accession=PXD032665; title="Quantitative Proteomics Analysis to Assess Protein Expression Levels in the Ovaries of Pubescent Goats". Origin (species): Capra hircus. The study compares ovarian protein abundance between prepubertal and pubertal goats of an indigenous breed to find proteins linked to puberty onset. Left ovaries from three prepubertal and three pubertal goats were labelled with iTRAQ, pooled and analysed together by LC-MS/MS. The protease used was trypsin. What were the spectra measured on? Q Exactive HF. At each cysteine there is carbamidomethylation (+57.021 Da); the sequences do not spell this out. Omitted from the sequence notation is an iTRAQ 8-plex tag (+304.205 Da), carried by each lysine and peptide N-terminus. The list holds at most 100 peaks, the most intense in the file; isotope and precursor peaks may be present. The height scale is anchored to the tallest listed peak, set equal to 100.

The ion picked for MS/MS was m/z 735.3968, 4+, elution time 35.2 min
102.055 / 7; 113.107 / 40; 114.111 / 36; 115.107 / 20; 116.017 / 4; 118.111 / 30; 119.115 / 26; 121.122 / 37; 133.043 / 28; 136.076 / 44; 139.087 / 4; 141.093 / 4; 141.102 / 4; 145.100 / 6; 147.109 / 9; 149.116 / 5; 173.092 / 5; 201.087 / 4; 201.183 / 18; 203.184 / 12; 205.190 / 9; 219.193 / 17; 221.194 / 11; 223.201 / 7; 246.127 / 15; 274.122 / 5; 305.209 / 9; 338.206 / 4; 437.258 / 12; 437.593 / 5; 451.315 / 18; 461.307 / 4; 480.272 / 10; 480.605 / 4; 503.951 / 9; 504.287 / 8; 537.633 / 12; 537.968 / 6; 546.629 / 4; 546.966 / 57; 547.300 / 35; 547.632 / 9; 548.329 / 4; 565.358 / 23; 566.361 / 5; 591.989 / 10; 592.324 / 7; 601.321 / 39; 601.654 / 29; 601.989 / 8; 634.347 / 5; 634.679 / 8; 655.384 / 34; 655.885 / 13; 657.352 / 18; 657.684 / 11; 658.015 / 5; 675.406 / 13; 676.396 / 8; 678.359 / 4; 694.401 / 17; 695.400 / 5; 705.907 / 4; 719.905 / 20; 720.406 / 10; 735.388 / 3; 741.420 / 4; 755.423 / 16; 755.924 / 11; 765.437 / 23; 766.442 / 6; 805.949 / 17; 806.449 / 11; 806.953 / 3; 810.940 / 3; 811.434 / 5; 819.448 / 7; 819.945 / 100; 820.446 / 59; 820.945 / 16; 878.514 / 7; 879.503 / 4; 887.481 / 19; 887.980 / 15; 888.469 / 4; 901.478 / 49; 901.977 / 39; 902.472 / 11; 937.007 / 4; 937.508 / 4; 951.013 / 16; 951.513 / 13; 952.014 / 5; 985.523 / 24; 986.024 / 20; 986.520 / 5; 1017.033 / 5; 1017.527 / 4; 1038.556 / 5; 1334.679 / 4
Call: RVDKSDEAEYVCIAENK
Probability correct: 0.99
Precursor error: -1.8 ppm
Cleavages seen: 13 of 16
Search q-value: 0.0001
Order taken from the database: V2-D3, K4-D6
Matched peaks: immonium E 102.055, reporter ion 113.107, reporter ion 114.111, reporter ion 115.107, reporter ion 118.111, reporter ion 119.115, reporter ion 121.122, immonium C(cam) 133.043, immonium Y 136.076, int(EA-CO) 173.092, int(EA) 201.087, int(CI-CO) 246.127, int(CI) 274.122, tag ion 305.209, b3²⁺ 338.206, b6³⁺ 437.258, b6³⁺ isotope 437.593, y1 451.315, b1 461.307, b7³⁺ 480.272, b7³⁺ isotope 480.605, b8³⁺ 503.951, b8³⁺ isotope 504.287, b9³⁺ 546.966, b9³⁺ isotope 547.300, b9³⁺ 2nd isotope 547.632, y2-NH3 548.329, y2 565.358, y2 isotope 566.361, b10³⁺ 601.321, b10³⁺ isotope 601.654, b10³⁺ 2nd isotope 601.989, b11³⁺ 634.347, b11³⁺ isotope 634.679, b6²⁺ 655.384, b6²⁺ isotope 655.885, b3 675.406, y3 694.401, y3 isotope 695.400, b7²⁺ 719.905, b7²⁺ isotope 720.406, b8²⁺ 755.423, b8²⁺ isotope 755.924, y4 765.437, y4 isotope 766.442, b9-H2O²⁺ 810.940, b9-NH3²⁺ 811.434, b9²⁺ 819.945, b9²⁺ isotope 820.446, b9²⁺ 2nd isotope 820.945, y5 878.514, b10²⁺ 901.478, b10²⁺ isotope 901.977, b10²⁺ 2nd isotope 902.472, b11²⁺ 951.013, b11²⁺ isotope 951.513, b11²⁺ 2nd isotope 952.014, y6 1038.556